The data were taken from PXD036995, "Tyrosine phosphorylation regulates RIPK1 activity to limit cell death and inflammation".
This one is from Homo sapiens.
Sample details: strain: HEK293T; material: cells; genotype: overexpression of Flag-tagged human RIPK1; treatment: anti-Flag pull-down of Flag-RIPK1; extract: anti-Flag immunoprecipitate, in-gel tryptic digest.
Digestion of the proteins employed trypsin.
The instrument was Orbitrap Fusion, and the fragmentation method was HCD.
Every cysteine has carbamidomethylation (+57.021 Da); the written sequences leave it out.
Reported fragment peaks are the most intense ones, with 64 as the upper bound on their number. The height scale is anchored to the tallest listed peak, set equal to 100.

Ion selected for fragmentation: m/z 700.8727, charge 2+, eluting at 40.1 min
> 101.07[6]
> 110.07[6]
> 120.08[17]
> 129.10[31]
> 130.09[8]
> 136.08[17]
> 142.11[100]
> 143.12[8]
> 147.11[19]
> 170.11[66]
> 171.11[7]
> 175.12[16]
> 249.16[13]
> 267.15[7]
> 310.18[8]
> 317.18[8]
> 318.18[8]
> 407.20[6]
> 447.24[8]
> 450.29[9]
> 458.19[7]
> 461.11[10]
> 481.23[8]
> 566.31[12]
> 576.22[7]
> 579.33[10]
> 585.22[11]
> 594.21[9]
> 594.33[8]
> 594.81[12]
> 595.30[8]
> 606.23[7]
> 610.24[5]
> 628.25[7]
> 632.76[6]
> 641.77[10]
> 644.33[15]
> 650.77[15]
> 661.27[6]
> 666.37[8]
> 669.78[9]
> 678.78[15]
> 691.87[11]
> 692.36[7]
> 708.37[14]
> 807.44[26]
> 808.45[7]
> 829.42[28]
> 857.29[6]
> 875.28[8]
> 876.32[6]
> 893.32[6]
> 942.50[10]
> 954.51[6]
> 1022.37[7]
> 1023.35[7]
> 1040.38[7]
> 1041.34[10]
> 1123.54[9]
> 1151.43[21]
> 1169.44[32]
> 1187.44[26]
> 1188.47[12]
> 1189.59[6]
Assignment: LVN[-17.0265]HFVEEFKR, probability 0.75
Fragment annotation: y6 at 807.44, Imm-F at 120.08, y1 at 175.12, y10++ at 644.33, y5 at 708.37, precursor-H2O++ at 691.87, y4 at 579.33, y3 at 450.29, b3 at 310.18, b4 at 447.24, precursor-NH3++ at 692.36, Imm-H at 110.07, y7 at 954.51